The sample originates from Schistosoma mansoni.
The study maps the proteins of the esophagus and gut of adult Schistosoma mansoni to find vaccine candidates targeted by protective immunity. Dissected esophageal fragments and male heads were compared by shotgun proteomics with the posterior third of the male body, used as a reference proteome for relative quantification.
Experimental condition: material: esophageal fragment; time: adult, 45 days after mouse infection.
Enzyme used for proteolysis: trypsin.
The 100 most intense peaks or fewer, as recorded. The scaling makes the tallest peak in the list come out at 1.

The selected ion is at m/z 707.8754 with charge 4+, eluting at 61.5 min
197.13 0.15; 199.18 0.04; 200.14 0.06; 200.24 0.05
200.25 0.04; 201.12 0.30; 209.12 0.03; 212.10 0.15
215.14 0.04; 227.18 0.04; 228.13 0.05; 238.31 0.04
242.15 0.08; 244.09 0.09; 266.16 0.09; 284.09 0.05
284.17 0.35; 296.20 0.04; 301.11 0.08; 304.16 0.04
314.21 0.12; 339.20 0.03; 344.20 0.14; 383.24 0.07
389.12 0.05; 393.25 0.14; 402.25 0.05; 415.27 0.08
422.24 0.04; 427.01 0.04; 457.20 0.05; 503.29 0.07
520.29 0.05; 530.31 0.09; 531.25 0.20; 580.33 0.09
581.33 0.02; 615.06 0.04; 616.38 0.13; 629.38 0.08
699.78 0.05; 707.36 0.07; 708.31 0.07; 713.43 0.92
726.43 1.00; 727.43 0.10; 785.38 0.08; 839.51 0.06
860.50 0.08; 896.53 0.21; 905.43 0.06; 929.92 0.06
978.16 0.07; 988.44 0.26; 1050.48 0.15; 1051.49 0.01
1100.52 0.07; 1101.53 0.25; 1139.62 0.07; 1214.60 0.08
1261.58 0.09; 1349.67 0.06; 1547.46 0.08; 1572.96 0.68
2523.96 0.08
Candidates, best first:
1. RATSDKSWGFVLQGGVDQGLPVFVHK (90%)
Modifications: none
Elemental formula: C129H198N36O36
Precursor mass error: -1.6 ppm
Intensity explained: 34%
Bonds covered: 9 of 25
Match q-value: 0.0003
Precursor neutral mass: 2827.472 Da
Marked peaks: y2-H2O at 266.16; y2 at 284.17; int DQG at 301.11; int GFV at 304.16; int PVF at 344.20; y3 at 383.24; y4 at 530.31; b5 at 531.25; int PVFVH at 580.33; int PVFVH iso1 at 581.33; y5 at 629.38; y6 at 726.43; y6 iso1 at 727.43; y7 at 839.51; y8 at 896.53; y10 at 1139.62; b23-H2O++ at 1214.60
Likely also present: KGYPFNVDEPNFPLTNLR, 3+, precursor 707.70. Ions: y4 at 503.29; y5 at 616.38; y6 at 713.43; y7 at 860.50; b9 at 1050.48; b11 at 1261.58